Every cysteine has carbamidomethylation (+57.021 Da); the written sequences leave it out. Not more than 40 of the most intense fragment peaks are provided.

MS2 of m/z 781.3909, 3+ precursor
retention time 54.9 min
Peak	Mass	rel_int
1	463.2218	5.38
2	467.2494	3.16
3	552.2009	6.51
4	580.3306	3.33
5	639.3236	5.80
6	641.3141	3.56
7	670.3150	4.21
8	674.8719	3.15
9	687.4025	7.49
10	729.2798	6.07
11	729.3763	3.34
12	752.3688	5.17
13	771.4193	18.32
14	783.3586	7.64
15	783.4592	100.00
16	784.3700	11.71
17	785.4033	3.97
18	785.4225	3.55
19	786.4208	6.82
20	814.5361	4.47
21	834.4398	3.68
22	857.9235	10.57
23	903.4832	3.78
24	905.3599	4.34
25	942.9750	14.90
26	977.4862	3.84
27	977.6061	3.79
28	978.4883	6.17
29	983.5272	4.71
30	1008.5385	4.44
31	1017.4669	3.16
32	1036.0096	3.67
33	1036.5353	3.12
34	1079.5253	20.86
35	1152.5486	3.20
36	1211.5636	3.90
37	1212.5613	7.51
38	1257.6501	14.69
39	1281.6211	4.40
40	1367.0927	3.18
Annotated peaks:
y5 463.2218
b8 729.3763
y16++ 857.9235
y9 903.4832
y18++ 942.9750
y19++ 978.4883
y20++ 1036.0096
y21++ 1079.5253
Top hit: ALSDAGLTVEDVHMVEVIGSGSR (90%)
Modifications: none
Calculated monoisotopic mass: 2341.1584 Da
Mass error: -3.2 ppm
Share of listed intensity explained: 20%
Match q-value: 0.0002
Measured neutral mass: 2341.151 Da
Order taken from the database: A1-L2, G6-L7, V9-M14, V15-I18, G19-R23

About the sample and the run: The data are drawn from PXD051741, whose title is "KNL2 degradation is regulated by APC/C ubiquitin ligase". Derived from Arabidopsis thaliana. The sample: extract: IgG bead affinity purification, in-gel tryptic digest. Cleavage enzyme: trypsin. Data were collected on maXis.